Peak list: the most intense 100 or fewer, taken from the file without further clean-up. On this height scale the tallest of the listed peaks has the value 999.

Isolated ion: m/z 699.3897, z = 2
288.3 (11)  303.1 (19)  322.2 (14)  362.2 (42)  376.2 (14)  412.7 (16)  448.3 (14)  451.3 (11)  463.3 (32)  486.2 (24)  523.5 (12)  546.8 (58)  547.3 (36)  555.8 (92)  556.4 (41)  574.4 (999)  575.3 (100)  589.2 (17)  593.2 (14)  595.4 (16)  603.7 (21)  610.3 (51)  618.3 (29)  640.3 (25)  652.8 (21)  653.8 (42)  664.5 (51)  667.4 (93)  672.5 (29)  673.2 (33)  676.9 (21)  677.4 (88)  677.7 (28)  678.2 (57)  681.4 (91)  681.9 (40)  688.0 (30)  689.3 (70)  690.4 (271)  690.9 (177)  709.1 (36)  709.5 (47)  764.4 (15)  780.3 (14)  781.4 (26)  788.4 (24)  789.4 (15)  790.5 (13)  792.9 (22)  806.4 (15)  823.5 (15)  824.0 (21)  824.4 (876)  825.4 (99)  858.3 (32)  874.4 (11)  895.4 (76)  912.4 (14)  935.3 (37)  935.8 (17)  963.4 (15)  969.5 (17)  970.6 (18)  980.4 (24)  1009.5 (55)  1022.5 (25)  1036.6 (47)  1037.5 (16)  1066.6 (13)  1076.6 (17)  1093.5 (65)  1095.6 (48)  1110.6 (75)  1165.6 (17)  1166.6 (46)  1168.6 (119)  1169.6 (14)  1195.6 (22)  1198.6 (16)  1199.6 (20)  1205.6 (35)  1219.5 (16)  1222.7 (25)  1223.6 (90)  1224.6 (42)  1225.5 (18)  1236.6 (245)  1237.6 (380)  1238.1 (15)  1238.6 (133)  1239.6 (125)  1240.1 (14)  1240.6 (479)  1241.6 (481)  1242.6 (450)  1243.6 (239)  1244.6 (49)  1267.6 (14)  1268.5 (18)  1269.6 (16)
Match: [+304.2071]-GTFVDANTLR
Match probability: 99%
Not ruled out: none
Molecular formula: C55[13C]7H101N15[15N]2O19
Monoisotopic mass: 1396.7635 Da
Intensity explained: 42%
Protein match: Dihydrolipoyl dehydrogenase (KY5_0322, A0A291Q0T0)
Position in protein: 116-125
Protein's organism: Streptomyces formicae
Neutral mass: 1396.765 Da
Assignments: 362.2: b1 | 463.3: b2 | 486.2: y4-NH3 | 574.4: y5 | 575.3: y5 M+1 | 610.3: b3 | 681.4: a4 | 689.3: y6 | 690.4: precursor-H2O++ | 709.5: b4 | 788.4: y7 | 789.4: y7 M+1 | 824.4: b5 | 825.4: b5 M+1 | 895.4: b6 | 1009.5: b7 | 1036.6: y9 | 1037.5: y9 M+1 | 1093.5: b8-NH3 | 1110.6: b8 | 1195.6: a9 | 1205.6: b9-H2O | 1223.6: b9 | 1224.6: b9 M+1

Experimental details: Sample species: Streptomyces formicae. For digestion, trypsin was used. Acquisition: CID on Orbitrap Eclipse. Fragment masses are of low resolution, good to about 0.5 m/z.